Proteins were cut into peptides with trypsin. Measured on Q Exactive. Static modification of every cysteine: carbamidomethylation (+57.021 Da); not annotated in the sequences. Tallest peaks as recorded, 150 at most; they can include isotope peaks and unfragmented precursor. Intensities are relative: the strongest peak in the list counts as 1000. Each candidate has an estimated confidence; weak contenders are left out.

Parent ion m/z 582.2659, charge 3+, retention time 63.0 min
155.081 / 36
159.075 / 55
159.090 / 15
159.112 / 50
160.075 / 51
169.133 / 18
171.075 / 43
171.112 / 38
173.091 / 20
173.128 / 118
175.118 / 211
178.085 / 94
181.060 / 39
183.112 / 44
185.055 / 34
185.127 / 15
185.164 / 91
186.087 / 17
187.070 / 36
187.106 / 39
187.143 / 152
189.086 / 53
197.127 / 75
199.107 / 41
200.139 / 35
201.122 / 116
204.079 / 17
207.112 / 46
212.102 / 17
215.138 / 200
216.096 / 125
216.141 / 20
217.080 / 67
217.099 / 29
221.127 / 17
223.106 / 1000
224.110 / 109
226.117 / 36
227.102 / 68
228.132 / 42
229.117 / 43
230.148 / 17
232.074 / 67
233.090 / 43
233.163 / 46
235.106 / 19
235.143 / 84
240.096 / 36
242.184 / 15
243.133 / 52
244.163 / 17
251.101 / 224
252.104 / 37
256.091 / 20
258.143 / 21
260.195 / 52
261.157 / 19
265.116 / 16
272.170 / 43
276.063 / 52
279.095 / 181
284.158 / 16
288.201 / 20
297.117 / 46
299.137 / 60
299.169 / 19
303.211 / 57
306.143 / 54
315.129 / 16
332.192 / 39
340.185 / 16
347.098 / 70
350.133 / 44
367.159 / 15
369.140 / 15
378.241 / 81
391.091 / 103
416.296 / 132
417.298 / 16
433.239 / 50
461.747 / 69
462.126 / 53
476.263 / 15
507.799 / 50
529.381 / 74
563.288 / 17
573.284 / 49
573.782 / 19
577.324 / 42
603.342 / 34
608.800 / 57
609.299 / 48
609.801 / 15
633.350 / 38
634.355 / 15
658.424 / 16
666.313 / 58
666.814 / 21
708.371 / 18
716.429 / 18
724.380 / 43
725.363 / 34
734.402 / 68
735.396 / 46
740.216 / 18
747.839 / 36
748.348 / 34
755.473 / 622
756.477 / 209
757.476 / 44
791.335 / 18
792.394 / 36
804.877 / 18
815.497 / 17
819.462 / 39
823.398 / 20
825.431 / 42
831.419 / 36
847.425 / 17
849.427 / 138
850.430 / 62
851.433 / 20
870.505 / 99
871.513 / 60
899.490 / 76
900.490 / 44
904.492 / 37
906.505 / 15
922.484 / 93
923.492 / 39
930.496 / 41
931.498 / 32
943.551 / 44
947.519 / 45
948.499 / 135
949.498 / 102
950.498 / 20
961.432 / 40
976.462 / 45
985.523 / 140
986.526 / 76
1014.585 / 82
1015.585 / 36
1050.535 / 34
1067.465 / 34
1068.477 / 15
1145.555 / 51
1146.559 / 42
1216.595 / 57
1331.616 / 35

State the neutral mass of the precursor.
1743.776 Da = 3 × (m/z − 1.00728).

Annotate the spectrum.
175.118	y1
303.211	y2
416.296	y3
529.381	y4
658.424	y5
755.473	y6
378.241	y6 2+
870.505	y7
985.523	y8
1145.555	y9
573.284	y9 2+
1216.595	y10
608.800	y10 2+
1331.616	y11
666.313	y11 2+
747.839	y12 2+
251.101	b2
200.139	y3-NH3 2+
233.090	b2-H2O
223.106	a2
159.075	int(DA-CO)
187.070	int(DA)
199.107	int(PE-CO)
204.079	int(AC-CO)
215.138	int(EI-CO)
227.102	int(PE)
232.074	int(AC)
242.184	int(IK)
243.133	int(EI)
276.063	int(CD)
279.095	int(YD)
340.185	int(PEI)
347.098	int(DAC)
350.133	int(YDA)
391.091	int(CDD)
462.126	int(DACD)
216.141	int(EI-CO) isotope
224.110	a2 isotope
252.104	b2 isotope
417.298	y3 isotope
573.782	y9 2+ isotope
609.299	y10 2+ isotope
609.801	y10 2+ 2nd isotope
666.814	y11 2+ isotope
748.348	y12 2+ isotope
756.477	y6 isotope
757.476	y6 2nd isotope
871.513	y7 isotope
986.526	y8 isotope
1146.559	y9 isotope

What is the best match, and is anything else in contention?
SYYDACDDPEIIKR
Reliability: 0.99

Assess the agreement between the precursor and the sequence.
A theoretical m/z of 582.2664 puts the error at -0.9 ppm.

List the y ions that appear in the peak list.
y1, y2, y3, y4, y5, y6, y7, y8, y9, y10, y11 and y12.